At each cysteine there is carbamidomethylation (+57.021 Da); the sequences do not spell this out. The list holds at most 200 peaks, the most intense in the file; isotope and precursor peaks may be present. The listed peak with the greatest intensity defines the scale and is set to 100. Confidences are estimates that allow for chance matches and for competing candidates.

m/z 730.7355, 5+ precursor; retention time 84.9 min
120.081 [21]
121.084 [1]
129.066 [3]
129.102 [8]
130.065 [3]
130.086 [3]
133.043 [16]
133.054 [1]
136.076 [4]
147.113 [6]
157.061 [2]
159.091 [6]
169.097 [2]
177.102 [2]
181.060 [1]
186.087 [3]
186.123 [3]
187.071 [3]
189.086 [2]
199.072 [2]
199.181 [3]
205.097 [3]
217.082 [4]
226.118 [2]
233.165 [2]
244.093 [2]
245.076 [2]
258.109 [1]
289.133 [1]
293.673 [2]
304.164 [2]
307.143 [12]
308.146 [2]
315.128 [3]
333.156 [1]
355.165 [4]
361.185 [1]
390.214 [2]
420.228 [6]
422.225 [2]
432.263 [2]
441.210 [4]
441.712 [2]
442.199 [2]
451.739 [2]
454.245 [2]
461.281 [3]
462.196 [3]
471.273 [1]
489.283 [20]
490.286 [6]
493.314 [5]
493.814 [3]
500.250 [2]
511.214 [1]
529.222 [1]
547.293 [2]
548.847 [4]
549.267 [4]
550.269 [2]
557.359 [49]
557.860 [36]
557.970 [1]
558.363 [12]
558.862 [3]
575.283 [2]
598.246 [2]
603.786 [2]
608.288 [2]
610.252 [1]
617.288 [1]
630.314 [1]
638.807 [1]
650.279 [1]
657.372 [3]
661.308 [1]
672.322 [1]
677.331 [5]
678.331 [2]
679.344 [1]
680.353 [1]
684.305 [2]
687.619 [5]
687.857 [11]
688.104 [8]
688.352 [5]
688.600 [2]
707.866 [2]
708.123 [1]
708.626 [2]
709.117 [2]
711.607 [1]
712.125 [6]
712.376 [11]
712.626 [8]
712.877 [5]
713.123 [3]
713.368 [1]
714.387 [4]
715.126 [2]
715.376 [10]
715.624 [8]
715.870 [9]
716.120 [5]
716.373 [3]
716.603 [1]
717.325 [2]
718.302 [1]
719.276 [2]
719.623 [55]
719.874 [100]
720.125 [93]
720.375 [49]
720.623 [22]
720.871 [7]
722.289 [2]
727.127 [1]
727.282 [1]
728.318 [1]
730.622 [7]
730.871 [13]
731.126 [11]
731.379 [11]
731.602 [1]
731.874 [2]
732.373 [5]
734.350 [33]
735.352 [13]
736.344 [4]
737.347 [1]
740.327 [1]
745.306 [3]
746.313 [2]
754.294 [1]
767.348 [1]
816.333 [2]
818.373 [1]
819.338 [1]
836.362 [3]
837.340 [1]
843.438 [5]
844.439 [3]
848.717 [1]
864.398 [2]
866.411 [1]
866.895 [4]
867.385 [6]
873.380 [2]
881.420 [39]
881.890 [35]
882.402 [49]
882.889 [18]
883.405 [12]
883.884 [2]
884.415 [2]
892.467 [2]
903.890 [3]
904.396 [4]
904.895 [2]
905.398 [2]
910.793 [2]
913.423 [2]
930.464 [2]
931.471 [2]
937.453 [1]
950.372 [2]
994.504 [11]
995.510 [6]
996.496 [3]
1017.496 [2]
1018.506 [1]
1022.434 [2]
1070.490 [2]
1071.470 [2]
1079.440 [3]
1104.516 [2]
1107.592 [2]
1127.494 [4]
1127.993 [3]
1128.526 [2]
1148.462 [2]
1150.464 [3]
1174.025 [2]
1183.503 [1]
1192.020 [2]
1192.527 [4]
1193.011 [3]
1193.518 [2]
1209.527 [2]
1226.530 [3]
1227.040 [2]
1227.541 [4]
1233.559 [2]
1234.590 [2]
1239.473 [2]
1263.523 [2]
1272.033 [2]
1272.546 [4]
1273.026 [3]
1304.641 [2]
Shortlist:
* GKGFVPAGESSSEAGGENYKDADECLLFGQEICK (99%)
Explained intensity: 27%; Bonds covered: 23 of 33; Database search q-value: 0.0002; From protein: Latent-transforming growth factor beta-binding protein 1 (LTBP1, Q14766); Neutral mass: 3648.641 Da
Peak assignments:
120.08 → immonium F
121.08 → immonium F isotope
129.10 → y1-H2O
130.09 → y1-NH3
133.04 → immonium C(cam)
136.08 → immonium Y
147.11 → y1
169.10 → b2-NH3
186.09 → int. AGG
186.12 → b2
226.12 → b3-NH3
244.09 → int. GGE
258.11 → int. AGE
289.13 → y2-H2O
293.67 → b6^2
304.16 → int. GFV
307.14 → y2
308.15 → y2 isotope
315.13 → int. GQE
333.16 → int. FGQ
390.21 → b4
420.23 → y3
422.23 → b9^2
432.26 → int. KGFV
441.21 → y7^2
441.71 → y7^2 isotope
462.20 → int. FGQE
471.27 → b5-H2O
489.28 → b5
490.29 → b5 isotope
500.25 → b11-H2O^2
529.22 → int. PAGESS
549.27 → y4
550.27 → y4 isotope
608.29 → b13-H2O^2
617.29 → b13^2
657.37 → b7
672.32 → b15-H2O^2
677.33 → y5
678.33 → y5 isotope
714.39 → b8
717.33 → y6-NH3
727.13 → p-H2O^5
734.35 → y6
735.35 → y6 isotope
843.44 → b9
844.44 → b9 isotope
864.40 → y7-NH3
881.42 → y7
903.89 → b19-H2O^2
904.40 → b19-H2O^2 isotope
904.90 → b19-H2O^2 2nd isotope
905.40 → b19-H2O^2 3rd isotope
913.42 → y15^2
930.46 → b10
931.47 → b10 isotope
994.50 → y8
995.51 → y8 isotope
1017.50 → b11
1018.51 → b11 isotope
1104.52 → b12
1107.59 → y9
1127.49 → b23^2
1127.99 → b23^2 isotope
1183.50 → b24-NH3^2
1192.02 → b24^2
1192.53 → b24^2 isotope
1233.56 → b13
1263.52 → b25-NH3^2
1272.03 → b25^2
1272.55 → b25^2 isotope

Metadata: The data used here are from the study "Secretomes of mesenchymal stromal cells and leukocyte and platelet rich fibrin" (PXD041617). This one is from Homo sapiens. Digested with trypsin. The mass spectrometer used was LTQ Orbitrap Elite, with HCD as the fragmentation method.